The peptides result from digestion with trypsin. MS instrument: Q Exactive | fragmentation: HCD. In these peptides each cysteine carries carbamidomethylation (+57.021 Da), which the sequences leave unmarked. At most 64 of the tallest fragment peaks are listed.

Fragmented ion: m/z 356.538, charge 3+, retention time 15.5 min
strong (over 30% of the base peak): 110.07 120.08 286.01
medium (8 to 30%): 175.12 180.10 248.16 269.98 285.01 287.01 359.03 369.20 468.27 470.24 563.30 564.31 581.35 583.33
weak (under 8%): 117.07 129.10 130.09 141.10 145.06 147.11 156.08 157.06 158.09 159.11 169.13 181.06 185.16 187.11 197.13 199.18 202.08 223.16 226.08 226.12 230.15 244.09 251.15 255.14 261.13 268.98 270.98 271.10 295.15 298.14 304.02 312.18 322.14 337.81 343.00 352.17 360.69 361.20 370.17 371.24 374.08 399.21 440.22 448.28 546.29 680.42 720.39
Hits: {"SGGSVVLVGHR": "very high"}
Modified residues: none | Chemical formula: C45H78N16O14 | Monoisotopic mass: 1066.5883 Da | Explained intensity: 23% | Cleavages seen: 8 of 10 | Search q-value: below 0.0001 | Residues whose order the peaks leave open: S1-G2, S4-V5
Ion assignments:
- imm. H, 110.07
- y1, 175.12
- y3, 369.20
- y4, 468.27
- y5, 581.35
- y6, 680.42
- b2, 145.06
- a2, 117.07
- y2, 312.18
- y1-NH3, 158.09
- b3, 202.08
- y2-NH3, 295.15
- b4-H2O, 271.10